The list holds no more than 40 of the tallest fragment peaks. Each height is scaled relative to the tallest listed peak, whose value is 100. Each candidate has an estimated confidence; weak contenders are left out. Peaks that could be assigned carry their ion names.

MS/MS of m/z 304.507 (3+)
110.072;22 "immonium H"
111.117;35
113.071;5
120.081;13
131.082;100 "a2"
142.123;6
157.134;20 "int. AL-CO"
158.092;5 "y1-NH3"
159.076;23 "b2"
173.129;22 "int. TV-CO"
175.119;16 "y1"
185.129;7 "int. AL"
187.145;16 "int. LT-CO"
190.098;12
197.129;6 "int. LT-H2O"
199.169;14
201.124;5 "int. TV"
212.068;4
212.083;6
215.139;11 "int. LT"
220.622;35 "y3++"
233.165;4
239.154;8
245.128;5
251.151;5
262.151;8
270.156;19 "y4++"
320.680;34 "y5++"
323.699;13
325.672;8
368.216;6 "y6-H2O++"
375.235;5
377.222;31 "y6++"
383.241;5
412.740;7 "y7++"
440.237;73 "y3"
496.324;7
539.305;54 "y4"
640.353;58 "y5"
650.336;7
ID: SALTVHQR - more likely than not; or GTLTVHQR - less likely
The evidence is split between these peptides.
Measured neutral mass: 910.499 Da

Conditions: The sample was obtained from Homo sapiens. Sample conditions: strain: U2OS; material: cells; method: Q Exactive HF; fraction: F4. Digestion protease: trypsin. Fragmentation used: HCD.